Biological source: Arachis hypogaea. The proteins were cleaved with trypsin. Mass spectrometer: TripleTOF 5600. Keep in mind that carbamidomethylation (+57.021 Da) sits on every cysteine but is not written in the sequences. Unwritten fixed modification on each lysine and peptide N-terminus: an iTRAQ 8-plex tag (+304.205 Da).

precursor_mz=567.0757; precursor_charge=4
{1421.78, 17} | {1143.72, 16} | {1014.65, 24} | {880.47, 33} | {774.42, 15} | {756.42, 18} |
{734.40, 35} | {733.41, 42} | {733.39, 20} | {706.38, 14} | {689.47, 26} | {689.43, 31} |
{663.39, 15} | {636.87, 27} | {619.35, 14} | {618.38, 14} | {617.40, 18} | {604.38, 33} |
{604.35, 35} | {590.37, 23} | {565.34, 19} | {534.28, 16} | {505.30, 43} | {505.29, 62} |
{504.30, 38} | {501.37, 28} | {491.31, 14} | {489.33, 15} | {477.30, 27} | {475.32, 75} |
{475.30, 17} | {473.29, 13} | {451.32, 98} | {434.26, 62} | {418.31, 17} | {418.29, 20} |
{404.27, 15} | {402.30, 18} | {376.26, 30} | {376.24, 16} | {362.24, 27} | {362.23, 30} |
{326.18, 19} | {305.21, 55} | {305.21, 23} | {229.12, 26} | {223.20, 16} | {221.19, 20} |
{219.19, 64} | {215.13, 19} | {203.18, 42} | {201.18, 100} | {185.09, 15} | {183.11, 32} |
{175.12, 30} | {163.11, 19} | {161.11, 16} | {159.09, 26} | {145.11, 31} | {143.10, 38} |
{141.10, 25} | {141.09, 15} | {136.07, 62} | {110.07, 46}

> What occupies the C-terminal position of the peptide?
Lysine, symbol K.

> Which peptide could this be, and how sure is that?
EAVEFIEEMKK, 99%

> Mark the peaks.
ion	m/z
whole tag	305.21
b1	434.26
y1	451.32
a2	477.30
b2	505.29
b3	604.35
y5++	636.87
b4	733.41
b5	880.47
y3	1014.65
y4	1143.72

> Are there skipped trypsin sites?
Cleavage did not occur after K10; the total is 1.

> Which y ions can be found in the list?
y1, y3, y4 and y5.

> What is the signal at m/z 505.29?
It is b2 at m/z 505.29: the first 2 residues (EA), charge 1+.